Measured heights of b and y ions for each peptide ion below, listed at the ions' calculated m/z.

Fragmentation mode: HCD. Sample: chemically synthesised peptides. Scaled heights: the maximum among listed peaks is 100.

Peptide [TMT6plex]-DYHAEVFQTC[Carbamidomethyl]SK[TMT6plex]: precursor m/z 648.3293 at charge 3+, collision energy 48
(323.163,100) (b3^2) / (345.197,49) (b1) / (358.682,28) (b4^2) / (376.276,13) (y1) / (423.203,28) (b5^2)
(463.308,20) (y2) / (472.737,2) (b6^2) / (508.260,69) (b2) / (623.338,11) (y3) / (645.319,25) (b3)
(716.357,8) (b4) / (724.386,6) (y4) / (845.399,7) (b5) / (852.445,2) (y5) / (944.468,1) (b6)

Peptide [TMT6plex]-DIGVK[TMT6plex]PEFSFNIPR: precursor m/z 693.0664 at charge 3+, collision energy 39
(175.119,32) (y1) / (272.172,28) (y2) / (345.197,56) (b1) / (458.281,16) (b2) / (486.318,72) (b5^2)
(515.303,24) (b3) / (599.366,28) (b7^2) / (614.371,20) (b4) / (646.367,24) (y5) / (672.900,16) (b8^2)
(716.416,28) (b9^2) / (732.414,20) (y10^2) / (733.399,12) (y6) / (789.950,28) (b10^2) / (810.459,24) (y12^2)
(846.972,100) (b11^2) / (867.001,40) (y13^2) / (880.468,28) (y7) / (903.514,12) (b12^2) / (1106.563,64) (y9)

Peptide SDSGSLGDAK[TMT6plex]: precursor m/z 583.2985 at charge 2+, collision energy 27
(203.066,5) (b2) / (290.098,5) (b3) / (347.120,4) (b4) / (366.726,4) (y5^2) / (376.276,23) (y1)
(434.152,11) (b5) / (447.313,30) (y2) / (482.269,14) (y8^2) / (547.236,12) (b6) / (562.340,23) (y3)
(604.257,3) (b7) / (619.361,100) (y4) / (719.284,3) (b8) / (732.445,28) (y5) / (819.477,10) (y6)
(876.499,5) (y7)

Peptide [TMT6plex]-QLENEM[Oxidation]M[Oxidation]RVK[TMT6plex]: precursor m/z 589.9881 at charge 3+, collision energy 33
(316.226,28) (y3^2) / (358.229,61) (b1) / (376.276,100) (y1) / (389.744,13) (y4^2) / (463.262,45) (y5^2)
(471.313,28) (b2) / (475.344,78) (y2) / (527.783,8) (y6^2) / (584.804,36) (y7^2) / (600.355,68) (b3)
(647.310,13) (b8^2) / (649.326,7) (y8^2) / (696.844,6) (b9^2) / (705.868,30) (y9^2) / (714.398,24) (b4)
(843.441,54) (b5) / (990.476,6) (b6)

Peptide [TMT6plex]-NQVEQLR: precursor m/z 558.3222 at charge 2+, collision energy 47
(175.119,87) (y1) / (288.203,10) (y2) / (344.213,42) (b1) / (416.262,25) (y3) / (472.272,100) (b2)
(545.304,7) (y4) / (571.340,37) (b3) / (644.373,7) (y5) / (700.383,43) (b4) / (772.431,6) (y6)
(828.441,10) (b5)